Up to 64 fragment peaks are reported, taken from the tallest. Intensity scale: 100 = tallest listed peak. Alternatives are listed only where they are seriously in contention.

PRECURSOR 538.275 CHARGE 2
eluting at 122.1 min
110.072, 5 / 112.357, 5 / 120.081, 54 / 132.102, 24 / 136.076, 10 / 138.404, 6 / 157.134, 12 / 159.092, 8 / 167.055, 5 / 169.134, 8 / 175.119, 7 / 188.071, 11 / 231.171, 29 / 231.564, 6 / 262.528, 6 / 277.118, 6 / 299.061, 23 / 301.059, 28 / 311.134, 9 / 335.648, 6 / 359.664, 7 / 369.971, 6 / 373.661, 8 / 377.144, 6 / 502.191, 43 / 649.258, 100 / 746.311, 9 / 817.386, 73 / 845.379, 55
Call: DRDDFPVVL (confidence 99%)
Modifications: none; Share of listed intensity explained: 69%; Bond coverage: 5 of 8; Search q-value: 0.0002; From protein: Ras-related protein R-Ras (RRAS, P10301); Residues: 131-139; Taxon: Homo sapiens; Precursor neutral mass: 1074.535 Da; Cleavage: one end was not made by the enzyme; Order not fixed by the main ion series: D1-D4
Peak labels: 120.081 is F immonium; 132.102 is y1; 231.171 is y2; 373.661 is b6²⁺; 502.191 is b4; 649.258 is b5; 746.311 is b6; 817.386 is a7; 845.379 is b7

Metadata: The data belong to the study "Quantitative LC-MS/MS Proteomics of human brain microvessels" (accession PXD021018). Biological source: Homo sapiens. Peptides were generated by digestion with trypsin. MS instrument: Q Exactive HF | fragmentation: HCD.